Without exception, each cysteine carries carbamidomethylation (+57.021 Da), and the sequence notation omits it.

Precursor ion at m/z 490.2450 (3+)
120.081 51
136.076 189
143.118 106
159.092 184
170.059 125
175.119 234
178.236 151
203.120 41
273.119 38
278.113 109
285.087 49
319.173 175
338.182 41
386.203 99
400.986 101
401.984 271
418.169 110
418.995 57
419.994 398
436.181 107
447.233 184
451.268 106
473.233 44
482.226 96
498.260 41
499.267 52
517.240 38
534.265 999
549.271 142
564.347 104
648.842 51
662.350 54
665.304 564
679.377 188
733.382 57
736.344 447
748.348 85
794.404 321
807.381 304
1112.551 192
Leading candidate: YNSAIIAAMSQSGR
Confidence: 99%
Modified residues: none
Elemental formula: C61H101N19O21S
Error: -0.6 ppm
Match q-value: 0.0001
Protein's organism: Trichoplusia ni
Precursor neutral mass: 1467.713 Da
Stretches of unproven order: Y1-N2, S3-A4, S12-G13
Annotated peaks: 534.265: y_5 | 665.304: y_6 | 736.344: y_7 | 807.381: y_8 | 175.119: y_1 | 136.076: immonium Y | 447.233: y_4 | 319.173: y_3 | 549.271: b_5 | 418.169: b_4-18 | 278.113: b_2 | 436.181: b_4 | 386.203: NSAI internal | 733.382: b_7 | 662.350: b_6 | 273.119: NSA internal | 517.240: y_5-17

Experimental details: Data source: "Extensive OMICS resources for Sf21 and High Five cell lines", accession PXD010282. Organisms in this study: Spodoptera frugiperda and Trichoplusia ni. Experimental condition: strain: High Five; material: cells; extract: tryptic peptides, high pH reversed-phase prefractionated; method: MaxQuant Andromeda peak list, HCD FTMS. Enzyme: trypsin. Fragments with a clear isotope pattern were recalculated as singly charged ions.